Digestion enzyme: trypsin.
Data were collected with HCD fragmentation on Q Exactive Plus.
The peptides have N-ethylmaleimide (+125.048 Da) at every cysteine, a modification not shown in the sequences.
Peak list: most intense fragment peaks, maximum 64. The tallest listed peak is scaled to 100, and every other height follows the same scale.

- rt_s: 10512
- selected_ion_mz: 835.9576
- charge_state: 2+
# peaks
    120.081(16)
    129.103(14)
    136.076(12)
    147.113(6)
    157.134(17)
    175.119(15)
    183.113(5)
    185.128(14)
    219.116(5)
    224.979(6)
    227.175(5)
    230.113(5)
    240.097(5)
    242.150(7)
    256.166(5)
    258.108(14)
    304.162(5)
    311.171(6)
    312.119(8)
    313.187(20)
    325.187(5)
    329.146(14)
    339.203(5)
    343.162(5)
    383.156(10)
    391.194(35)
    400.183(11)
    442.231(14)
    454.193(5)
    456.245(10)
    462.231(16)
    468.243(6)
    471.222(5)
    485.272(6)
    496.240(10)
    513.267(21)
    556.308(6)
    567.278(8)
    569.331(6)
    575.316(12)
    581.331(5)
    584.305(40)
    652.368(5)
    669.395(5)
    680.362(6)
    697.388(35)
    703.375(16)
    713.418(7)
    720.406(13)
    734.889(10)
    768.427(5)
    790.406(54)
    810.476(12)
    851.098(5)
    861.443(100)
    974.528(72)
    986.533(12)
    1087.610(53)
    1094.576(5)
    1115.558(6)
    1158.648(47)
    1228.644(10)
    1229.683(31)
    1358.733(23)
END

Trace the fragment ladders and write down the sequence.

Precursor m/z 835.9576, charge 2+, neutral mass 1669.901 Da.

We read the y series from the C-terminus, starting from water plus a proton (19.018):
y1 175.119: +156.101 = R
y2 304.162: +129.043 = E
y3 391.194: +87.032 = S
y4 462.231: +71.037 = A
y5 575.316: +113.085 = L/I
y6 703.375: +128.059 = Q
y7 790.406: +87.031 = S
y8 861.443: +71.037 = A
y9 974.528: +113.085 = L/I
y10 1087.610: +113.082 = L/I
y11 1158.648: +71.038 = A
y12 1229.683: +71.035 = A
y13 1358.733: +129.050 = E
What is left from the last y ion to MH+: 312.17 = a stretch that the mass alone does not identify

b series, N-terminal end first, starting from the mass of a proton (1.007):
b2 185.128: +184.121 = a gap that could be A + L/I
b3 313.187: +128.059 = Q
b4 442.231: +129.044 = E
b5 513.267: +71.036 = A
b6 584.305: +71.038 = A
b7 697.388: +113.083 = L/I
b8 810.476: +113.088 = L/I

Sequence with mass gaps: (184.121 Da)QEAALLASQLASER. L is written for L/I.

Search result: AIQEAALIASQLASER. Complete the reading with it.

- AI: calculated 184.121, observed 184.121
Peptide mass: 1669.900 Da (calculated).

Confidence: almost certain
Explained peaks:
| m/z | ion |
|---|---|
| 175.12 | y_1 |
| 304.16 | y_2 |
| 391.19 | y_3 |
| 462.23 | y_4 |
| 575.32 | y_5 |
| 703.38 | y_6 |
| 790.41 | y_7 |
| 861.44 | y_8 |
| 974.53 | y_9 |
| 1087.61 | y_10 |
| 1158.65 | y_11 |
| 1229.68 | y_12 |
| 1358.73 | y_13 |
| 185.13 | b_2 |
| 313.19 | b_3 |
| 442.23 | b_4 |
| 513.27 | b_5 |
| 584.31 | b_6 |
| 697.39 | b_7 |
| 810.48 | b_8 |
| 734.89 | y_14-H2O²⁺ |
| 496.24 | b_5-NH3 |
| 567.28 | b_6-NH3 |
| 680.36 | b_7-NH3 |
| 157.13 | a_2 |
| 485.27 | a_5 |
| 556.31 | a_6 |
| 669.40 | a_7 |
| 227.18 | int LI |
| 230.11 | int QE-CO |
| 240.10 | int QE-H2O |
| 242.15 | int IQ |
| 256.17 | int AAL |
| 258.11 | int QE |
| 329.15 | int QEA |
| 400.18 | int QEAA |